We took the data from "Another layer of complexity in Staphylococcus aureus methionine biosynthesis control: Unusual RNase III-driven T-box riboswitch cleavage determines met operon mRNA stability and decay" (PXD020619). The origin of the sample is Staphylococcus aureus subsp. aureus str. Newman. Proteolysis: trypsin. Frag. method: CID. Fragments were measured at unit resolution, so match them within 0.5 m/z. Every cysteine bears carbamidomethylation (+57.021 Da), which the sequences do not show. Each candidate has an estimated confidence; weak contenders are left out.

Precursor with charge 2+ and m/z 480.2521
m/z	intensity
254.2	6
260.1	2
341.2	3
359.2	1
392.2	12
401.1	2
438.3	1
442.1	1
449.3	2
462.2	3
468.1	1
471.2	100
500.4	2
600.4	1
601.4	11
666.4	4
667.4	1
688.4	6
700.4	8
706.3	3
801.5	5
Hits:
- TGTVTMDVK(+8): 99%
Molecular formula: C33[13C]6H70N8[15N]2O15S | Error: +1.2 ppm | Bond coverage: 4 of 8 | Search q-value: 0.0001 | Organism: Staphylococcus aureus | Neutral mass: 958.490 Da | Stretches of unproven order: T1-G2, T5-D7, V8-K9
Peak identities: 254.2: y2; 260.1: b3; 341.2: b4-H2O; 359.2: b4; 392.2: y7-H2O 2+; 401.1: y7 2+; 471.2: precursor-H2O 2+; 601.4: y5; 688.4: b7-H2O; 700.4: y6; 706.3: b7; 801.5: y7